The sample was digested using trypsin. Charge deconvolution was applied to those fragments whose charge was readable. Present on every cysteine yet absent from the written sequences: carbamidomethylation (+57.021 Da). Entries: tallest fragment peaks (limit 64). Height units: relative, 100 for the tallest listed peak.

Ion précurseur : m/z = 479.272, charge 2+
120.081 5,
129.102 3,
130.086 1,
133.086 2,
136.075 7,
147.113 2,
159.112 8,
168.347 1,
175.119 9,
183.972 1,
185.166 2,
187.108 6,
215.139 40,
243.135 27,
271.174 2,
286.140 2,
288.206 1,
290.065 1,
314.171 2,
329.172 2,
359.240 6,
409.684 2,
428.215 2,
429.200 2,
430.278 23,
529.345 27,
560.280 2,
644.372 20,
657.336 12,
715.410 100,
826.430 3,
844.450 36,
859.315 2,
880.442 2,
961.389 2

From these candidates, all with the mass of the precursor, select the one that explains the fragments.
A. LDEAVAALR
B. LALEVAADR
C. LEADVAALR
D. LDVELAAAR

Best fit: C
b and y ion matches: 7 for A, 2 for B, 11 for C and 2 for D.

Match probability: 99%
Peaks accounted for: y1 = 175.119 | a2 = 215.139 | b2 = 243.135 | y2-NH3 = 271.174 | ADV internal = 286.140 | y2 = 288.206 | b3 = 314.171 | y3 = 359.240 | b4 = 429.200 | y4 = 430.278 | y5 = 529.345 | y6 = 644.372 | y7 = 715.410 | y8 = 844.450